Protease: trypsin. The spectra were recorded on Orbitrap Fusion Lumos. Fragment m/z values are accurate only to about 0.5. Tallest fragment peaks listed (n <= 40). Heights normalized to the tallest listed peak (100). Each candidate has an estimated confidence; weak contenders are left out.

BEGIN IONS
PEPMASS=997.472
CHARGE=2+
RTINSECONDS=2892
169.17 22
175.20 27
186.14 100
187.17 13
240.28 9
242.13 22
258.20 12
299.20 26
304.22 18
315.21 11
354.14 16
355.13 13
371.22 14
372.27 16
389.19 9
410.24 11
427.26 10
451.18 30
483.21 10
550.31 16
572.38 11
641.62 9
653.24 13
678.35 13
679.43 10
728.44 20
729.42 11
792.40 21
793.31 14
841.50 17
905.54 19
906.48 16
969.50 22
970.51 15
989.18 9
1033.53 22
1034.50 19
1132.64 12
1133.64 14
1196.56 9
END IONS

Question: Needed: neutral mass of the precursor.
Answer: First m/z − 1.00728, then × 2: 1992.929 Da.

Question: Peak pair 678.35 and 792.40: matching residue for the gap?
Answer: That is a gap of 114.05, so it matches asparagine (N) (residue mass 114.04).

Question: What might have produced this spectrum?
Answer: GQIQENQYQLNQVM(ox)ER [99%]

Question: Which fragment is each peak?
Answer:
ion	m/z
b2-NH3	169.17
y1	175.20
b2	186.14
b3	299.20
y2	304.22
b4-NH3	410.24
b4	427.26
y3	451.18
y4	550.31
b6-NH3	653.24
y5	678.35
y6	792.40
y6 13C	793.31
y7	905.54
y8	1033.53
y9	1196.56